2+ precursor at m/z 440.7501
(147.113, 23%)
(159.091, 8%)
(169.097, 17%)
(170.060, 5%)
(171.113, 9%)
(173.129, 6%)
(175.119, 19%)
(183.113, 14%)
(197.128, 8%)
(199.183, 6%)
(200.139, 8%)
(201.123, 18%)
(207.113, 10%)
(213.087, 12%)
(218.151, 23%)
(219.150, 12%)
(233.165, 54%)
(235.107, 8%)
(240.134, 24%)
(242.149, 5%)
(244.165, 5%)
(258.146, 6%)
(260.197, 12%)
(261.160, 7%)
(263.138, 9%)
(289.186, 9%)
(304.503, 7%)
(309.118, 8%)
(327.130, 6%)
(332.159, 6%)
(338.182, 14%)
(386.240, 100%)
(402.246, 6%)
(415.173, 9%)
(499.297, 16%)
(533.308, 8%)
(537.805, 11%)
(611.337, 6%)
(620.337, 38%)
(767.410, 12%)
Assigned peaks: 147.113 -> y(1) +K, 218.151 -> y(2) +A, 289.186 -> y(3) +A, 386.240 -> y(4) +P, 533.308 -> y(5) +F, 620.337 -> y(6) +S, 767.410 -> y(7) +F, 261.160 -> b(2) +LF, 200.139 -> y(2)-H2O, 201.123 -> y(2)-NH3, 233.165 -> a(2), 169.097 -> int PA, 207.113 -> int FS-CO, 235.107 -> int FS, 240.134 -> int PAA, 332.159 -> int SFP
Proposed sequence: LFSFPAAK, probability 99%
Modifications: none
Calculated monoisotopic mass: 879.4854 Da
Precursor error: +0.2 ppm
Bond coverage: 7 of 7
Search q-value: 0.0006
Protein match: Inverted formin-2 (INF2, Q27J81)
Protein positions: 605-612
Observed mass: 879.486 Da
Residues the ladder does not order: none

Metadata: The analysed material came from Homo sapiens. The study tests a T2A self-cleaving peptide and a non-cleavable mutant as matched controls for TurboID proximity labeling, so that the protein of interest is present in both experimental and control setups. It is applied to find interactors of the glucocorticoid receptor and the SARS-CoV-2 nucleocapsid and NSP7 proteins in doxycycline-inducible human cells. The sample was digested using trypsin. Instrument: Q Exactive HF. Where isotope peaks gave a fragment's charge, it was converted to its singly charged m/z.